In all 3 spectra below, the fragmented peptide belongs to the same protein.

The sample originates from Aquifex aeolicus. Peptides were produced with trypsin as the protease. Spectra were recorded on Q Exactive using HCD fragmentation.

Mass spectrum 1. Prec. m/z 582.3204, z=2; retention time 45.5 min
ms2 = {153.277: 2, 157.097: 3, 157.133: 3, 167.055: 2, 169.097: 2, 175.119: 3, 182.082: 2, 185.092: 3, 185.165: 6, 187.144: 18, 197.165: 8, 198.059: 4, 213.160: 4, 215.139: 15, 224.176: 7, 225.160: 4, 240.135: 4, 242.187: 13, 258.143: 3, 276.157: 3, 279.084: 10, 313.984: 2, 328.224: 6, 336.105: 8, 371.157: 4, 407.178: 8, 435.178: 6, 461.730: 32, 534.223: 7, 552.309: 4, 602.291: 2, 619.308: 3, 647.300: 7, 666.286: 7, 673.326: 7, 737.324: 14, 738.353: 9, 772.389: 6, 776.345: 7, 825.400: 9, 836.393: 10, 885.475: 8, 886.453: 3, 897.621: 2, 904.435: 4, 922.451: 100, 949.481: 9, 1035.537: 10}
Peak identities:
276.157	y2
552.309	y4
825.400	y7
922.451	y8
461.730	y8++
1035.537	y9
242.187	b2
258.143	y2-H2O
904.435	y8-H2O
224.176	b2-H2O
225.160	b2-NH3
157.097	int PS-CO
185.092	int PS
371.157	int PSGE
534.223	int PSGEY
647.300	int PSGEYL
Shortlist:
#1 KLPSGEYLEK 99%

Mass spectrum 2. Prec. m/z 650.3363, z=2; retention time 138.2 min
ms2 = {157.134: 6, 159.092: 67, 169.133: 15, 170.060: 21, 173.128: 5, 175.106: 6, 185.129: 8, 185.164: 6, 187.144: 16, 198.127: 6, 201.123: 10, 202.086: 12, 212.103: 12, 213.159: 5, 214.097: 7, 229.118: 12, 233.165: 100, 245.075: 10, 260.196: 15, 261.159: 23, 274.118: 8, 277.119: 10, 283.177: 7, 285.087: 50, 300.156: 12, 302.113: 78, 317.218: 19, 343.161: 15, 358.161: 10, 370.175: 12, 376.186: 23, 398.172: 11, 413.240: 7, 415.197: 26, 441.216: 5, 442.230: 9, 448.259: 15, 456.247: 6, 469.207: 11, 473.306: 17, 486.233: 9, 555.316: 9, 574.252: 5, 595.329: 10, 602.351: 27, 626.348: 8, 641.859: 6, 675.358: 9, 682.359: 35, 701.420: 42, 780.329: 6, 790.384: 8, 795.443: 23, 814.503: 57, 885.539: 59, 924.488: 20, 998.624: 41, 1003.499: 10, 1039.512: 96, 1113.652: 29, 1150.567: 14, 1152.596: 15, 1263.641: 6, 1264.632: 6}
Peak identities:
260.196	y2
317.218	y3
448.259	y4
595.329	y5
682.359	y6
795.443	y7
924.488	y8
1039.512	y9
1152.596	y10
261.159	b2
376.186	b3
233.165	a2
358.161	int LDE
Shortlist:
#1 FLDELSFMGIK 99%

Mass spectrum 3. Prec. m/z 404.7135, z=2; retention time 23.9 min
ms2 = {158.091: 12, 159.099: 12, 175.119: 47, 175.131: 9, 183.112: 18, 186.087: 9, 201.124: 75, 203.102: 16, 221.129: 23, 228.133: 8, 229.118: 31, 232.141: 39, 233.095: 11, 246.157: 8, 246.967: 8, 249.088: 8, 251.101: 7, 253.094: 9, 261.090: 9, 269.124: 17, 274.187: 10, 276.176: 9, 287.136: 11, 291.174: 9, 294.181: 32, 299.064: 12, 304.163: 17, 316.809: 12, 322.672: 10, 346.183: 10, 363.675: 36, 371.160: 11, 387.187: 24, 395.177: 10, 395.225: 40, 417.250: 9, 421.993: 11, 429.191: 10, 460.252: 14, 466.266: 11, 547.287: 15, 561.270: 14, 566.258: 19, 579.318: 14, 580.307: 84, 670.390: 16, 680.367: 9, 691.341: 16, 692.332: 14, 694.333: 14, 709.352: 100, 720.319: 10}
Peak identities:
294.181	y2
395.225	y3
466.266	y4
580.307	y5
709.352	y6
229.118	b2
691.341	y6-H2O
692.332	y6-NH3
201.124	a2
269.124	int NAT-H2O
287.136	int NAT
Shortlist:
#1 VENATFK 99%

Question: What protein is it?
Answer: NYN domain-containing protein (aq_200, O66579).

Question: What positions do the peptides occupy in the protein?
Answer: FLDELSFMGIK (71-81), KLPSGEYLEK (89-98), VENATFK (143-149).

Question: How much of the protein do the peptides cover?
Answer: In residues: 28 of 208, or 13%.